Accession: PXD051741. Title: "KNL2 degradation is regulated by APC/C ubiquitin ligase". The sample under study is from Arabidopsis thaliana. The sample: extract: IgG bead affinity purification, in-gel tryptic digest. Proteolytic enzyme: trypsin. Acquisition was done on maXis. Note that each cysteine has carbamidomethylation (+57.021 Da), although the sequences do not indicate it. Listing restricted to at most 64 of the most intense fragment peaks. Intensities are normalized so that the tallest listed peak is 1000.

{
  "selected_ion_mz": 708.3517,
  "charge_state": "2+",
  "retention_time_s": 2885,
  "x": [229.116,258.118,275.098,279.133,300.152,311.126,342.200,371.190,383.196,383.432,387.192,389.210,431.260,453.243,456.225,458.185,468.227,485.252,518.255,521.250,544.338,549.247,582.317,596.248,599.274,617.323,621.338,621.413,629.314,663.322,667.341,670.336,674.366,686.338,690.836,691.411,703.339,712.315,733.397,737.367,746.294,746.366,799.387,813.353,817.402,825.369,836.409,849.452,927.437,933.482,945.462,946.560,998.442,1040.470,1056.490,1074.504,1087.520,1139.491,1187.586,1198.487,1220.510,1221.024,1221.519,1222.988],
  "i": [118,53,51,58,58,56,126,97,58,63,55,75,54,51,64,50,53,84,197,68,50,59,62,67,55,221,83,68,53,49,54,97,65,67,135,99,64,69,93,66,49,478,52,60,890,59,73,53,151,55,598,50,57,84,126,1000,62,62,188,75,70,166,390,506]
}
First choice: DLIEQAEVEVDR
Chance of being right: 0.99
Modified residues: none
Elemental formula: C59H98N16O24
Precursor mass error: -3.6 ppm
Matched intensity: 52%
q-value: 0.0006
Assignments: {"229.116": "b2", "300.152": "int(AEV)", "342.200": "b3", "371.190": "int(IEQ)", "389.210": "y3", "458.185": "int(EQAE)", "518.255": "y4", "617.323": "y5", "670.336": "b6", "746.366": "y6", "799.387": "b7", "817.402": "y7", "945.462": "y8", "1056.490": "y9-H2O", "1074.504": "y9", "1187.586": "y10"}